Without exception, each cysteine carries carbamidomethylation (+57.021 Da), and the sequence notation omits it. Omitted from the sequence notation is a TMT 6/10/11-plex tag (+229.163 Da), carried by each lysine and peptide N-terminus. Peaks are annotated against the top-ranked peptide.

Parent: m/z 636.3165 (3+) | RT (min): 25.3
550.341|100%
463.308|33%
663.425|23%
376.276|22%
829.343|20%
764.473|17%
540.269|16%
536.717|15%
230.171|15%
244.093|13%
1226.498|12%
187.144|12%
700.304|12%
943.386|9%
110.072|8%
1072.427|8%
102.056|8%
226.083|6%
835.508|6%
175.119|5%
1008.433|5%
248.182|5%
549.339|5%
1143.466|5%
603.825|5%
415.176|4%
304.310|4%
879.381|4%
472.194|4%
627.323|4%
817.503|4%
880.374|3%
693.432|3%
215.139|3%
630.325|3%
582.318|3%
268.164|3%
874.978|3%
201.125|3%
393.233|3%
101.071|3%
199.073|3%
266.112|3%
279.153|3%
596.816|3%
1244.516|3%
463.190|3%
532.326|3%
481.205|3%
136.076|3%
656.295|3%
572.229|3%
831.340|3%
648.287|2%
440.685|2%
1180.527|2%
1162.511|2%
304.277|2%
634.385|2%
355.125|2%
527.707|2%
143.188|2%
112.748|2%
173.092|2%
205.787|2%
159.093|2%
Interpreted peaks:
376.276	y1 +K
463.308	y2 +S
550.341	y3 +S
663.425	y4 +I
764.473	y5 +T
835.508	y6 +A
393.233	b1 +Y
540.269	b2 +M[Oxidation]
700.304	b3 +C
829.343	b4 +E
943.386	b5 +N
1072.427	b6 +Q[Deamidated]
1143.466	b7 +A
1244.516	b8 +T
532.326	y3-H2O
817.503	y6-H2O
1008.433	b6-CH4SO
1226.498	b8-H2O
173.092	internal-AT
187.144	internal-TI-CO
201.125	internal-IS
215.139	internal-TI
226.083	internal-EN-H2O
244.093	internal-EN
102.056	imm. E
136.076	imm. Y
230.171	intact tag
Top hit: YM[Oxidation]CENQ[Deamidated]ATISSK
Probability: 98%
Modified residues: oxidation on M2 and deamidation on Q6
Precursor error: +3.1 ppm
Protein match: Albumin (Alb, P02770)
Residues: 287-298
Species: Rattus norvegicus
Order taken from the database: none

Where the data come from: Origin (species): Rattus norvegicus. The sample: material: adenohypophysis; multiplexed conditions: negative control and GnRH (gonadorelin) treated. Proteolysis: trypsin. Fragmentation: HCD; instrument: Q Exactive HF.